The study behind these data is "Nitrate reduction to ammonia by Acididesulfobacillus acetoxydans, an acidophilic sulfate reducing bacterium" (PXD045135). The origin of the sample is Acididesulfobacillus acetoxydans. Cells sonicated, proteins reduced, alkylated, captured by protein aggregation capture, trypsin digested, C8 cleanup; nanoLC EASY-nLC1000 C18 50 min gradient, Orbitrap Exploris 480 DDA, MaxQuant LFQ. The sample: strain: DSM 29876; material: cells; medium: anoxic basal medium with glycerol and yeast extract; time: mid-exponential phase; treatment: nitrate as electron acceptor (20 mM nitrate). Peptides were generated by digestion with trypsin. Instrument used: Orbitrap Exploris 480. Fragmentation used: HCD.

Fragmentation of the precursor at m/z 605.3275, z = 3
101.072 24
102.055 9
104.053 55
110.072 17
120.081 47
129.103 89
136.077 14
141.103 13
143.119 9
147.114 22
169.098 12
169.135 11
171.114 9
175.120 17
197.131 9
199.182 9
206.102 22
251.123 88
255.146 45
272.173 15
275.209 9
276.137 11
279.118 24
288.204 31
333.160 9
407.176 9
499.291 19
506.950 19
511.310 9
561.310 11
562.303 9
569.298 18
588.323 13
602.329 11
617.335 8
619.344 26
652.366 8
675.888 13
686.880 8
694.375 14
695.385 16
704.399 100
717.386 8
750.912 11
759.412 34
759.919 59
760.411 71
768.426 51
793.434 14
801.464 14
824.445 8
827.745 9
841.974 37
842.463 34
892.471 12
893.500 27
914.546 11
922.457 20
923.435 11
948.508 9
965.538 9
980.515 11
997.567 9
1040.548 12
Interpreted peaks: y1 +K (147.114); y2 +K (275.209); y5 +ETF (652.366); y7 +LQ (893.500); y8++ +K (511.310); y10++ +SE (619.344); y11++ +L (675.888); y12++ +G (704.399); y13++ +Q (768.426); y14++ +F (841.974); b2 +MF (279.118); b3 +Q (407.176); y1-H2O (129.103); y12-H2O++ (695.385); y13-H2O++ (759.412); y13-NH3++ (759.919); a2 (251.123); internal-GL-CO (143.119); internal-GL (171.114); internal-FQ (276.137); internal-FQG (333.160); internal-EKLQ (499.291); imm. Q (101.072); imm. E (102.055); imm. M (104.053); imm. F (120.081)
Putative peptide: MFQGLSEKLQETFKK
Posterior probability: 99%
Modifications: none; Molecular formula: C82H132N20O24S; Calculated monoisotopic mass: 1812.9444 Da; Mass error: +9.0 ppm; Intensity explained: 58%; Bond coverage: 10 of 14; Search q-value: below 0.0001; From protein: Signal recognition particle protein (ffh, A0A8S0XCP6); Taxon: Acididesulfobacillus acetoxydans; Neutral mass: 1812.961 Da; Residues whose order the peaks leave open: S6-E7, L9-Q10, E11-F13